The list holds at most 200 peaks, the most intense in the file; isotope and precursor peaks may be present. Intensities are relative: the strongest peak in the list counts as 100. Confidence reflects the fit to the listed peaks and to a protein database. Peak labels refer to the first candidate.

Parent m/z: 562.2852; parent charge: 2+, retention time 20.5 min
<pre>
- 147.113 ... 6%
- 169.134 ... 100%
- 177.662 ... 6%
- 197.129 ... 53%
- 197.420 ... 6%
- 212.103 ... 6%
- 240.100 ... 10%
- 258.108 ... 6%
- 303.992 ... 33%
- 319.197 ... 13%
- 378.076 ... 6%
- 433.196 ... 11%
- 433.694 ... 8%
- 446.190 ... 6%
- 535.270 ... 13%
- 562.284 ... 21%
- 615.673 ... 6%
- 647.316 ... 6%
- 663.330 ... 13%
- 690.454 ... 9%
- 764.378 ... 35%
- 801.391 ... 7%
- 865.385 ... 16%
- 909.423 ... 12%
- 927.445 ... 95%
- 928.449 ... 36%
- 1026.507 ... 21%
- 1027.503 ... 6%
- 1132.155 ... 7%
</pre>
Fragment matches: 147.113 y1+ +K, 319.197 y3+ +TA, 535.270 y5+ +TD, 663.330 y6+ +Q, 764.378 y7+ +T, 927.445 y8+ +Y, 1026.507 y9+ +V, 197.129 b2+ +PV, 909.423 y8-H2O+, 169.134 a2+, 562.284 precursor++, 446.190 internal TQTD, 928.449 y8+ iso1, 1027.503 y9+ iso1
Shortlist: {"PVYTQTDTAK": 0.99}
Modifications: none; Matched intensity: 75%; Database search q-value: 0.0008

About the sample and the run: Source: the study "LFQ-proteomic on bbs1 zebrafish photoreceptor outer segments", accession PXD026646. Sample organism: Danio rerio. Conditions of this sample: material: photoreceptor outer segments (retina); genotype: wild type sibling; time: adult, 5 months; extract: sucrose gradient enriched outer segments. The proteins were cleaved with trypsin. Instrument = Q Exactive HF; fragmentation = HCD.